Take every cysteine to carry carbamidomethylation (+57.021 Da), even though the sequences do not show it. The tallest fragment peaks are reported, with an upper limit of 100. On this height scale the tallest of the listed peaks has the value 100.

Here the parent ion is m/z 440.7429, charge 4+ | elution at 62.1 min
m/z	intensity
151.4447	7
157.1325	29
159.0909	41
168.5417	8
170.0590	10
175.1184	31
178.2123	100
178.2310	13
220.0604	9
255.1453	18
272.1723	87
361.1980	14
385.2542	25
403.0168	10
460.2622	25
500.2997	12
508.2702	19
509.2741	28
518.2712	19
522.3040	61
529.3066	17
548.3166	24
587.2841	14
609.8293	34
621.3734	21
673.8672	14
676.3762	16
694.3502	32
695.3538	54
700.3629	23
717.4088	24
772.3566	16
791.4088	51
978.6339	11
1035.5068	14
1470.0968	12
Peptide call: LWK(+114.04)ALDKDQYLPR, probability 90%; or LWKALDK(+114.04)DQYLPR, probability 10%
The peaks do not settle the modification site.
Chemical formula: C81H126N22O22 | Monoisotopic mass: 1758.9417 Da | Error: +0.4 ppm | Matched intensity: 37% | Bonds covered: 8 of 12 | Organism: Homo sapiens | Observed mass: 1758.942 Da
Ion assignments (top candidate):
imm. W	159.0909
y1	175.1184
y2-NH3	255.1453
y2	272.1723
y3	385.2542
y7^2+	460.2622
y4	548.3166
y10^2+	609.8293
y5	676.3762
y6	791.4088

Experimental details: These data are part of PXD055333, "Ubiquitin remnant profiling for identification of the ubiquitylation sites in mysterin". The sample analysed here came from Homo sapiens. Sample conditions: strain: HEK293T; material: cells; genotype: mysterin ATPase mutant (K2426A/K2775A) overexpression; extract: K-ε-GG ubiquitin remnant peptide enrichment. The digestion used trypsin. The peptide ions were fragmented by HCD; the mass spectrometer was Orbitrap Fusion Lumos.